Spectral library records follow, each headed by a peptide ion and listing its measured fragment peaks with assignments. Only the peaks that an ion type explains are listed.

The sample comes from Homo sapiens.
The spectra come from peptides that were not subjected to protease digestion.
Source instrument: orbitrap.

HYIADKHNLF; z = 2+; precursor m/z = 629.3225
[110.0713, 100][H immonium] [120.0807, 5][F immonium] [136.0753, 21][Y immonium] [252.1091, 11][int HN]
[273.1343, 65][a2] [301.1290, 73][b2] [396.2031, 23][b3-H2O] [414.2120, 13][b3]
[424.2133, 12][b7-H2O++] [493.2866, 5][int KHNL] [530.2715, 17][y4] [600.2778, 19][b5]
[658.3706, 11][y5] [710.3620, 13][b6-H2O] [728.3676, 7][b6] [844.4309, 12][y7]
[847.4177, 10][b7-H2O] [940.4879, 5][y8-NH3] [957.5155, 29][y8] [962.4511, 10][b8-NH3]
[979.4750, 22][b8] [1075.5352, 10][b9-NH3] [1120.5797, 15][y9]
ID confidence: near certain

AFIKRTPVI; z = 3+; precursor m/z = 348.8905
[84.0811, 3][K-NH3 immonium] [86.0966, 100][L/I immonium] [120.0809, 39][F immonium] [132.1017, 29][y1]
[191.1176, 28][a2] [219.1129, 9][b2] [413.7776, 2][y7++] [483.3022, 3][int KRTP]
[585.3678, 2][y5] [695.4550, 17][y6-H2O] [713.4633, 6][y6]
ID confidence: near certain

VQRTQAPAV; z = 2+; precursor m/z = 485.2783
[72.0814, 43][V immonium] [84.0449, 4][Q-NH3 immonium] [101.0712, 3][Q immonium] [118.0864, 13][y1]
[141.1021, 15][int AP-CO] [169.0971, 35][int AP] [189.1231, 5][y2] [286.1748, 41][y3]
[357.2138, 4][y4] [382.7062, 4][b7-NH3++] [613.3401, 25][b5] [656.3827, 53][a6]
[667.3507, 3][b6-NH3] [684.3779, 100][b6] [742.4209, 10][y7] [781.4305, 18][b7]
[824.4706, 13][a8] [852.4666, 23][b8] [870.4753, 4][y8]
ID confidence: near certain